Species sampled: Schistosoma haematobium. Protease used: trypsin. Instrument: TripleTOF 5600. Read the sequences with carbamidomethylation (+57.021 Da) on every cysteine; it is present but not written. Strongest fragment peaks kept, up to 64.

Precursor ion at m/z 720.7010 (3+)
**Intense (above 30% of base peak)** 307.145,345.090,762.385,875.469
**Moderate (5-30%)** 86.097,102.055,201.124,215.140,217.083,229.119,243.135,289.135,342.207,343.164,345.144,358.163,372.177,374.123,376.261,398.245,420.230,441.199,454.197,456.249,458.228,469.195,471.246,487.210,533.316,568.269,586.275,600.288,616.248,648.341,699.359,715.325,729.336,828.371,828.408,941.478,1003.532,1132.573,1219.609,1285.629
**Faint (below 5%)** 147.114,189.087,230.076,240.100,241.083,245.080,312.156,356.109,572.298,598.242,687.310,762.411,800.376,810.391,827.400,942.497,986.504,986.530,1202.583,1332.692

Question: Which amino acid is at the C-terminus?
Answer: K = lysine.

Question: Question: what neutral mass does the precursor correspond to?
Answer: 2159.081 Da, obtained as 3 × (m/z − 1.00728).

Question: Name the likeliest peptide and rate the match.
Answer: LEEDIEVLSEQINDLICK
Confidence: very strong, 99%
Competing matches: none in contention

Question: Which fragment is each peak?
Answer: 147.114 (y1) | 307.145 (y2) | 420.230 (y3) | 533.316 (y4) | 648.341 (y5) | 762.385 (y6) | 875.469 (y7) | 1003.532 (y8) | 1132.573 (y9) | 1219.609 (y10) | 1332.692 (y11) | 243.135 (b2) | 372.177 (b3) | 487.210 (b4) | 600.288 (b5) | 729.336 (b6) | 828.408 (b7) | 941.478 (b8) | 1285.629 (b11) | 289.135 (y2-H2O) | 986.504 (y8-NH3) | 1202.583 (y10-NH3) | 469.195 (b4-H2O) | 810.391 (b7-H2O) | 215.140 (a2) | 572.298 (a5) | 189.087 (internal SE-CO) | 201.124 (internal LS) | 217.083 (internal SE) | 229.119 (internal DI) | 230.076 (internal ND) | 245.080 (internal ED) | 342.207 (internal IEV) | 343.164 (internal IND) | 345.144 (internal SEQ) | 356.109 (internal EED-H2O) | 358.163 (internal EDI) | 374.123 (internal EED) | 456.249 (internal INDL) | 458.228 (internal LSEQ) | 86.097 (immonium L/I) | 102.055 (immonium E)

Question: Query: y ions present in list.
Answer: y1, y2, y3, y4, y5, y6, y7, y8, y9, y10 and y11.

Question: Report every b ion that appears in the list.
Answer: b2, b3, b4, b5, b6, b7, b8 and b11.

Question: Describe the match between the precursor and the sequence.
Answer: Theory gives m/z 720.6962; the error is then +6.7 ppm.

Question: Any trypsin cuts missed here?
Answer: Missed cleavages: none.